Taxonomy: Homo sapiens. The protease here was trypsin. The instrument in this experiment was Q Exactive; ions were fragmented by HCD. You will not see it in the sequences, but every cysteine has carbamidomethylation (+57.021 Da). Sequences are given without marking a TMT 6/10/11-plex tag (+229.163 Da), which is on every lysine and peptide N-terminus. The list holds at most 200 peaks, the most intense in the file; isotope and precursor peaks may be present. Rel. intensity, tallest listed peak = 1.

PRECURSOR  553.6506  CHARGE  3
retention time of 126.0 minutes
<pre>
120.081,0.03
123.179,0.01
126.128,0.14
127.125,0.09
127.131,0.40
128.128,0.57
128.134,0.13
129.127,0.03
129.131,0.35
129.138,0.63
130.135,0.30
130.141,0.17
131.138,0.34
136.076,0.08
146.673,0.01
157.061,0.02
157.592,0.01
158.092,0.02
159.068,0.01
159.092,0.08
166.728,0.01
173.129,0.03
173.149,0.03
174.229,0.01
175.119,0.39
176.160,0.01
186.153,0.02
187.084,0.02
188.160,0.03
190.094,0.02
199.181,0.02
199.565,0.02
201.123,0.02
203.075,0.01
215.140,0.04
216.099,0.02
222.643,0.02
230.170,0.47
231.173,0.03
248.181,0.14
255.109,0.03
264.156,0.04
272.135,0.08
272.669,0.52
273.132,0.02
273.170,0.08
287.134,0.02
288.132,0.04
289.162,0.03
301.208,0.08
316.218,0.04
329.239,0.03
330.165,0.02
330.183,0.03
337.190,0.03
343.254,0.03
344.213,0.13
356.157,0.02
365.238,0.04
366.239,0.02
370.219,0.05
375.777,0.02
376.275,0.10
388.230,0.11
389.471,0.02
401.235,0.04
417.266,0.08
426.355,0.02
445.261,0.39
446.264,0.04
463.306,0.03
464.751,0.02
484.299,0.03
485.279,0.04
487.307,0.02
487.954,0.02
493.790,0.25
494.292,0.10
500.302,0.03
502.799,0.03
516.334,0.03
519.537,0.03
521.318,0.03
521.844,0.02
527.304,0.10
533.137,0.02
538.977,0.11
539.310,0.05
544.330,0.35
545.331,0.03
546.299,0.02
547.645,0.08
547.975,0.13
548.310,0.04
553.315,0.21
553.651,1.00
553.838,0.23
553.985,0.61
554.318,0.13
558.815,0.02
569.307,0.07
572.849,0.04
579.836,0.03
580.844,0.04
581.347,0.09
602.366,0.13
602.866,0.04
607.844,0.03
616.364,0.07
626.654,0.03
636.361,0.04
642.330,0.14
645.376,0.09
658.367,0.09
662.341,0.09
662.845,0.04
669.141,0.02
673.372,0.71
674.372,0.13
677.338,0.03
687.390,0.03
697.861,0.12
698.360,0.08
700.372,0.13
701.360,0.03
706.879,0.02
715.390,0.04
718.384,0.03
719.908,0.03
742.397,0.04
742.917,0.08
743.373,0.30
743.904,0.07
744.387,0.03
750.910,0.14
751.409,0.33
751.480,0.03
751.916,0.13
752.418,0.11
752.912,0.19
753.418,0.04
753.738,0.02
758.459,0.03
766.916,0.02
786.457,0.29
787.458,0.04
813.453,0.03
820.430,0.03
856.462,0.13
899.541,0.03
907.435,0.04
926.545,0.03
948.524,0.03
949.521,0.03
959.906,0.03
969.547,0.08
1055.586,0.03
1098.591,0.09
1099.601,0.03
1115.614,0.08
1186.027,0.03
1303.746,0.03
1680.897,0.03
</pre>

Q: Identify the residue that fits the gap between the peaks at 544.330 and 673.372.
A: Observed difference: 129.042. Matching residue: glutamate (E). Residue mass: 129.043.

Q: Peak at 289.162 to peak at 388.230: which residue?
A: The spacing comes out at 99.068. That corresponds to valine (V), residue mass 99.068.

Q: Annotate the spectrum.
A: 175.119 (y1), 289.162 (y2), 388.230 (y3), 272.669 (y4++), 330.183 (y5++), 493.790 (y8++), 607.844 (y10++), 658.367 (y11++), 344.213 (b1), 445.261 (b2), 544.330 (b3), 673.372 (b4), 786.457 (b5), 899.541 (b6), 1115.614 (b8), 636.361 (b9++), 742.917 (b11++), 158.092 (y1-NH3), 272.135 (y2-NH3), 370.219 (y3-H2O), 264.156 (y4-NH3++), 642.330 (y5-NH3), 742.397 (y6-H2O), 743.373 (y6-NH3), 856.462 (y7-NH3), 969.547 (y8-NH3), 485.279 (y8-NH3++), 527.304 (b3-NH3), 1098.591 (b8-NH3), 316.218 (a1), 417.266 (a2), 516.334 (a3), 645.376 (a4), 758.459 (a5), 547.645 (p-H2O+++), 547.975 (p-NH3+++), 553.651 (p+++), 173.129 (int TV-CO), 201.123 (int TV), 215.140 (int LT), 330.165 (int TVE), 230.170 (cleaved tag), 126.128 (reporter), 127.125 (reporter), 127.131 (reporter), 128.128 (reporter), 128.134 (reporter), 129.127 (reporter), 129.131 (reporter), 129.138 (reporter), 130.135 (reporter), 130.141 (reporter), 131.138 (reporter), 231.173 (cleaved tag M+1), 273.170 (y4++ M+1), 446.264 (b2 M+1), 494.292 (y8++ M+1), 545.331 (b3 M+1), 548.310 (p-NH3+++ M+1), 553.985 (p+++ M+1), 554.318 (p+++ M+2), 674.372 (b4 M+1), 787.458 (b5 M+1), 1099.601 (b8-NH3 M+1)

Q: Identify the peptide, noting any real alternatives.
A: {"NTVELLTDRVNR": "firm"}

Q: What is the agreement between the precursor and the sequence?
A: Error -0.9 ppm vs. calculated m/z 553.6511.

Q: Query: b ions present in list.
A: b1, b2, b3, b4, b5, b6, b8, b9 and b11.